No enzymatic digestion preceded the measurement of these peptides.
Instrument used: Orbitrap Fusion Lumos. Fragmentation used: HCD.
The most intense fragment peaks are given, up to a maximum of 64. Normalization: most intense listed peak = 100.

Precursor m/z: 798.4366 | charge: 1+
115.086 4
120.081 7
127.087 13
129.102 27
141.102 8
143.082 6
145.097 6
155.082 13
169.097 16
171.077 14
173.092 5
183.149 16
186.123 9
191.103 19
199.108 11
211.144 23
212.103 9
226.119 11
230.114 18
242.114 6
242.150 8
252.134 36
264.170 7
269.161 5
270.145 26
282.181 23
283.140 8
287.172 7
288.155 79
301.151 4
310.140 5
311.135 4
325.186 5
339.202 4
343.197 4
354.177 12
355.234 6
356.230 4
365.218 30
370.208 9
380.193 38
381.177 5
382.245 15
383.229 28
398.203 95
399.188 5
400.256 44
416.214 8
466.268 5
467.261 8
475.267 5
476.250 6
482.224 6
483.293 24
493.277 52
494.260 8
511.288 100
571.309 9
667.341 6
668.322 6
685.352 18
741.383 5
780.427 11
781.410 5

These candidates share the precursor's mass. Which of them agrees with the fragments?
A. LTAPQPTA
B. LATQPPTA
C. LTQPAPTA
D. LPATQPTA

The answer is LPATQPTA, option D. Matching b and y ions: 6 for A, 4 for B, 5 for C and 8 for D.

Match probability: 0.99
Peaks accounted for:
511.288	b5
398.203	y4-H2O
288.155	y3
493.277	b5-H2O
365.218	b4-H2O
383.229	b4
270.145	y3-H2O
483.293	a5
282.181	b3
211.144	b2
191.103	y2
685.352	y7
230.114	TQ internal
169.097	PA internal
183.149	a2
226.119	QP internal
199.108	PT internal
780.427	precursor-H2O
212.103	TQ-H2O internal
141.102	PA-CO internal
494.260	b5-NH3
283.140	ATQ-H2O internal
416.214	y4
668.322	y7-NH3
667.341	y7-H2O
355.234	a4
781.410	precursor-NH3
173.092	y2-H2O
399.188	y4-NH3
301.151	ATQ internal